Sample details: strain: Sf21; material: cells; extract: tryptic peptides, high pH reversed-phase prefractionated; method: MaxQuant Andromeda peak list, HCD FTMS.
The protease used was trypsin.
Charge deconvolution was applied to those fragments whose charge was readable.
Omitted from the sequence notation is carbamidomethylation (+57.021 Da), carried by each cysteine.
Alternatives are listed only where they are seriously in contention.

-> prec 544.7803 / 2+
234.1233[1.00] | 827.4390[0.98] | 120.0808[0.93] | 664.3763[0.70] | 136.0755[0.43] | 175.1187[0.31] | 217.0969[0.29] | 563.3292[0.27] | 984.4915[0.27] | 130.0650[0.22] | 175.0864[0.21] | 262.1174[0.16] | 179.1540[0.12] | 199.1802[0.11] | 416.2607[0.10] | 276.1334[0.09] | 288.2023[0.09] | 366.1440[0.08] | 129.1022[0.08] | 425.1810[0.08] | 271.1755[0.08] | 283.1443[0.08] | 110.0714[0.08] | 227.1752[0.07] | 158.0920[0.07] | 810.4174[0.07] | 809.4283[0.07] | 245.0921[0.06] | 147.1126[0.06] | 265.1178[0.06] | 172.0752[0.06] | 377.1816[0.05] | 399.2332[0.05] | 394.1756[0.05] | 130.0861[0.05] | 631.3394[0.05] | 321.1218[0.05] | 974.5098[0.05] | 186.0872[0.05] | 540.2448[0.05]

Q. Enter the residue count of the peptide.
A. A total of 8 residues.

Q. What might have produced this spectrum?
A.
* NFYTFQIR (prob. 99%)

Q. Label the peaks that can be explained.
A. 175.12 y1 +R | 288.20 y2 +I | 416.26 y3 +Q | 563.33 y4 +F | 664.38 y5 +T | 827.44 y6 +Y | 974.51 y7 +F | 262.12 b2 +NF | 425.18 b3 +Y | 158.09 y1-NH3 | 271.18 y2-NH3 | 399.23 y3-NH3 | 809.43 y6-H2O | 810.42 y6-NH3 | 245.09 b2-NH3 | 234.12 a2 | 265.12 YT internal | 276.13 FQ internal | 377.18 TFQ internal | 540.24 YTFQ internal | 120.08 imm. F | 136.08 imm. Y

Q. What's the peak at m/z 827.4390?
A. That peak, m/z 827.4390, is y6: the last 6 residues (YTFQIR), charge 1+.

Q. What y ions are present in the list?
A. y1, y2, y3, y4, y5, y6 and y7.

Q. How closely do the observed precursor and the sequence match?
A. The theoretical m/z is 544.7798, which gives an error of +0.9 ppm.

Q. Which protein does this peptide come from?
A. Ribosomal RNA-processing protein 7 homolog A (LOC118272662, A0A9R0D999, Spodoptera frugiperda), residues 238 to 245; the same sequence is also encoded elsewhere (other genes: 2).